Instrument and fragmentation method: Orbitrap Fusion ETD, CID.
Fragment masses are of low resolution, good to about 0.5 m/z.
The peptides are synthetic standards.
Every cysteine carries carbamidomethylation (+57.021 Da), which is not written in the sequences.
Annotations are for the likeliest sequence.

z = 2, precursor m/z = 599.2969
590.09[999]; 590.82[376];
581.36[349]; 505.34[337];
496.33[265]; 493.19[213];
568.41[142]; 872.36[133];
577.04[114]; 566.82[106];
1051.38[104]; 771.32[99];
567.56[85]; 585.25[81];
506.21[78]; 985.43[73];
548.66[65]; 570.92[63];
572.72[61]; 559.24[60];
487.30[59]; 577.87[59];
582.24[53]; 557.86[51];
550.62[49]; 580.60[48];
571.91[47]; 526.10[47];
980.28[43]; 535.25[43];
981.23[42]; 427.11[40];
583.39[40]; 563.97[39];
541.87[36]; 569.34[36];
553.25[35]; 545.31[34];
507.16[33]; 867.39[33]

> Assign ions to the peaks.
585.25 -> y(4) | 771.32 -> y(6) | 872.36 -> y(7) | 505.34 -> y(8)++ | 548.66 -> y(9)++ | 427.11 -> b(4) | 1051.38 -> b(9) | 496.33 -> y(8)-H2O++ | 590.09 -> precursor-H2O++

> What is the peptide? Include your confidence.
TSHTGEKFYK (99%)

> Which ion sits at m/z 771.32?
m/z 771.32 is identified as y(6), representing the last 6 residues (GEKFYK), charge 1+.

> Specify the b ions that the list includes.
b4 and b9.

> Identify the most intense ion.
The peak at m/z 590.09 is the ion precursor-H2O++, which here means the whole peptide after loss of water.

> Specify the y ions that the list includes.
y4, y6, y7, y8 and y9.